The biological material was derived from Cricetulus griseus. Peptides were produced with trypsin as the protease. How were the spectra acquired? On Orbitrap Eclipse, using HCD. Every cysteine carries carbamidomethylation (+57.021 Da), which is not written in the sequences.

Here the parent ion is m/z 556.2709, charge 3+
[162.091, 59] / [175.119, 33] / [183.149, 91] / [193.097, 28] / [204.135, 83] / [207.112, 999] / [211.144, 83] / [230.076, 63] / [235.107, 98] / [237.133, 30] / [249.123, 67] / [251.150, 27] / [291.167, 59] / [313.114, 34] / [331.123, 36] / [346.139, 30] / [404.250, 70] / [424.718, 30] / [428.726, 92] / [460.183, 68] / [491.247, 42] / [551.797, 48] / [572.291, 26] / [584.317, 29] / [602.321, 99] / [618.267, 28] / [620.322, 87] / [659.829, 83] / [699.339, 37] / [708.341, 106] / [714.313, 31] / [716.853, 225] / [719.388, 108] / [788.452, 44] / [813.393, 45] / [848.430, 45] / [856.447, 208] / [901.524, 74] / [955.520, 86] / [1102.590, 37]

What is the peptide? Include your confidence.
SFNDTFVHVTDLSGK [near certain, 99%]

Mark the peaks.
204.135 (y2) | 291.167 (y3) | 404.250 (y4) | 620.322 (y6) | 719.388 (y7) | 856.447 (y8) | 428.726 (y8 2+) | 955.520 (y9) | 1102.590 (y10) | 551.797 (y10 2+) | 602.321 (y11 2+) | 659.829 (y12 2+) | 716.853 (y13 2+) | 235.107 (b2) | 708.341 (y13-NH3 2+) | 207.112 (a2) | 230.076 (int ND) | 237.133 (int VH) | 249.123 (int TF) | 313.114 (int NDT-H2O) | 331.123 (int NDT)

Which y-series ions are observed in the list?
y2, y3, y4, y6, y7, y8, y9, y10, y11, y12 and y13.

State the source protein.
Small ribosomal subunit protein uS11 (RPS14, P62265), residues 36 to 50 (shared; other genes: 3).

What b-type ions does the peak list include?
b2.